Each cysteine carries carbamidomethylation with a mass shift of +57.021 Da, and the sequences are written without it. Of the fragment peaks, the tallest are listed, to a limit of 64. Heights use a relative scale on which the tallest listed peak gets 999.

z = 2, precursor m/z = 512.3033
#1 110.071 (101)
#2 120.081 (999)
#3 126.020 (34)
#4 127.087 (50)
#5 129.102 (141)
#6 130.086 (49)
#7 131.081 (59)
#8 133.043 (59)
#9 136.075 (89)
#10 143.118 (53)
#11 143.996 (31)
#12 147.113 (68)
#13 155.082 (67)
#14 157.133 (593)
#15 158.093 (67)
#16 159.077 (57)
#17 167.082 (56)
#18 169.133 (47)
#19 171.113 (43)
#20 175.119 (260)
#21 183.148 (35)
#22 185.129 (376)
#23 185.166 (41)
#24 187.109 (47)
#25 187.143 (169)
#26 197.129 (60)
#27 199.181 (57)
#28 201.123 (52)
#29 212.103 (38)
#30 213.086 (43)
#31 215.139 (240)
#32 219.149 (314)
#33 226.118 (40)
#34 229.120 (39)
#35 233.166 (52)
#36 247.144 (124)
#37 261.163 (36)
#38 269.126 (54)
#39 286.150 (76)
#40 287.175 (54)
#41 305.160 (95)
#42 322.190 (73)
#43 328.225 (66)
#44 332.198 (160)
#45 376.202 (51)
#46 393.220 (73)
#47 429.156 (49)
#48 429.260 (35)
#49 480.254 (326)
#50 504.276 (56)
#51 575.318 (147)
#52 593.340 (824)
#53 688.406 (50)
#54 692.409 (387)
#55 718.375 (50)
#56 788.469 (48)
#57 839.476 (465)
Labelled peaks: 175.119 [y1], 322.190 [y2], 393.220 [y3], 480.254 [y4], 593.340 [y5], 692.409 [y6], 839.476 [y7], 185.129 [b2], 332.198 [b3], 158.093 [y1-NH3], 305.160 [y2-NH3], 376.202 [y3-NH3], 157.133 [a2], 131.081 [int SA-CO], 159.077 [int SA], 201.123 [int LS], 219.149 [int FV-CO], 247.144 [int FV], 120.081 [imm. F]
Assignment: ALFVLSAFR (prob. 0.99)
Modified residues: none | Molecular formula: C50H78N12O11 | Matched intensity: 68% | Backbone bonds with an ion: 7 of 8 | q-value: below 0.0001 | Protein match: Transcriptional regulator, IclR family (Rmet_4142, Q1LFR7) | Residues: 26-34

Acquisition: Organism of origin: Cupriavidus metallidurans CH34. The sample: medium: Tris-buffered mineral salt medium with sodium gluconate. The digesting enzyme was trypsin. Note that the data were acquired on Orbitrap Exploris 480 with HCD fragmentation.